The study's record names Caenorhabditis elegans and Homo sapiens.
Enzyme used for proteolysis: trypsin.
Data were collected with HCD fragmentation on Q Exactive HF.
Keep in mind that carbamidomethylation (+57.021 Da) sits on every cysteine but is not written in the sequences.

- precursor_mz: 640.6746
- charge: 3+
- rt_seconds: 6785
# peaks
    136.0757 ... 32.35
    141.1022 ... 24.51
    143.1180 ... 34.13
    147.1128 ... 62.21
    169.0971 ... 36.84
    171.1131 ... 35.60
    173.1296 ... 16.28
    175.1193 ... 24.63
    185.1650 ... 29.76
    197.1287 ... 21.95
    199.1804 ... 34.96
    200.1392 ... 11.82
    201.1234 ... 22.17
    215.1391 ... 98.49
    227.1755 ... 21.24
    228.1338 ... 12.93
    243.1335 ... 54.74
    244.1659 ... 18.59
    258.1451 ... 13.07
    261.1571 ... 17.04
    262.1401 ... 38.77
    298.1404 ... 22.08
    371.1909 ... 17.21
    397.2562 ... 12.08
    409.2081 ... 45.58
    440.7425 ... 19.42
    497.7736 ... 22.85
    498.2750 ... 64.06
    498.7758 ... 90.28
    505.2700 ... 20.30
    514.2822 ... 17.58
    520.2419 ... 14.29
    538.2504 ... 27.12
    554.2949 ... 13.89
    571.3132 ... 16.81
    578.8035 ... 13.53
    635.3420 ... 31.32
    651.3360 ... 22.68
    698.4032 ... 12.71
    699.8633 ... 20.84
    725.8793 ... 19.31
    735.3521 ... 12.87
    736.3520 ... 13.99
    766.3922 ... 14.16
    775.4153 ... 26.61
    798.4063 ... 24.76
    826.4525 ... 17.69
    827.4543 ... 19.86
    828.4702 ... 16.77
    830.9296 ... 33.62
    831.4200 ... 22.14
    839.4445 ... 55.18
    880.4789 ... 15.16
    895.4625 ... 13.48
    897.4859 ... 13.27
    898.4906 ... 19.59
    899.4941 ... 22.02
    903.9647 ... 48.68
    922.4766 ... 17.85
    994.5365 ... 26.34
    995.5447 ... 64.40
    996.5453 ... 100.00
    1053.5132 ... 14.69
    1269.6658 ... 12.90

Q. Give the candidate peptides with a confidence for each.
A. IEQVVRPYHFLEFDK (0.99)

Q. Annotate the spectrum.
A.
ion	m/z
y1	147.1128
y2	262.1401
y3	409.2081
y4	538.2504
y5	651.3360
y6	798.4063
y11++	725.8793
y12++	775.4153
y13++	839.4445
y14++	903.9647
b2	243.1335
b3	371.1909
b10	1269.6658
b10++	635.3420
y4-H2O	520.2419
y13-NH3++	830.9296
a2	215.1391
immonium Y	136.0757